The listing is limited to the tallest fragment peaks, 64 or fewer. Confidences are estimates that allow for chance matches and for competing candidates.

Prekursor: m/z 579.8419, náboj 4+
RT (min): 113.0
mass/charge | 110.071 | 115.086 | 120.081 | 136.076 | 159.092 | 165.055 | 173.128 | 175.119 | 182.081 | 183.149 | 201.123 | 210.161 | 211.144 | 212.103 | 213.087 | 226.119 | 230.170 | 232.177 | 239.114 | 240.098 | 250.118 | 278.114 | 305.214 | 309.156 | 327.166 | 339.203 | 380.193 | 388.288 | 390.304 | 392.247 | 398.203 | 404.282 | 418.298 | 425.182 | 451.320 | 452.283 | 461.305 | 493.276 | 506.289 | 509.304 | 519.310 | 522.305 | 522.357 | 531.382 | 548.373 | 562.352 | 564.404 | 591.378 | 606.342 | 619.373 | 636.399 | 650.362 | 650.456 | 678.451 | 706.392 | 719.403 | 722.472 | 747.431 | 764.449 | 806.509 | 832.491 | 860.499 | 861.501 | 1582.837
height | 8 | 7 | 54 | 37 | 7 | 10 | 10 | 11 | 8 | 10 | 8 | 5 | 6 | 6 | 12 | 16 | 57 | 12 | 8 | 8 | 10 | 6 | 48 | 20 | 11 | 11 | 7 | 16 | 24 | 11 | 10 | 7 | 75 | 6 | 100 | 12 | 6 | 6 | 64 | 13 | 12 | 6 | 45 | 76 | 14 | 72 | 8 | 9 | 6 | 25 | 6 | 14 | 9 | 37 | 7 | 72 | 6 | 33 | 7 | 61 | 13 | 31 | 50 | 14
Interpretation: (tmtpro)-ILFQPQTAVYESLAK(tmtpro)
Assignment confidence: very high, 99%
Runners-up: none
Elemental formula: C96[13C]14H176N20[15N]4O29; Calculated mass: 2315.3386 Da; Precursor mass error: -0.1 ppm; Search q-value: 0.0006; Protein match: SEC24 homolog D, COPII coat complex component (Sec24d, Q6NXL1); Protein positions: 609-623; Observed mass: 2315.338 Da; Order taken from the database: P5-E11, S12-L13
Assignments: y1 = 451.320 | b2 = 531.382 | b1 = 418.298 | b4 = 806.509 | Imm-F = 120.081 | intact tag = 305.214 | y2 = 522.357 | Imm-Y = 136.076 | b3 = 678.451 | a1 = 390.304 | internal PQT-18 = 309.156 | internal PQT = 327.166 | internal PQTA = 398.203 | a3 = 650.456 | y4 = 722.472

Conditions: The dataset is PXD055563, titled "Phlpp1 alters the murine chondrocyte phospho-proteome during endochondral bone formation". The sample under study is from Mus musculus. Recorded for this sample: material: chondrocytes; extract: total protein (unenriched); fraction: 08. Proteolysis: trypsin. What were the spectra measured on? Orbitrap Fusion Lumos.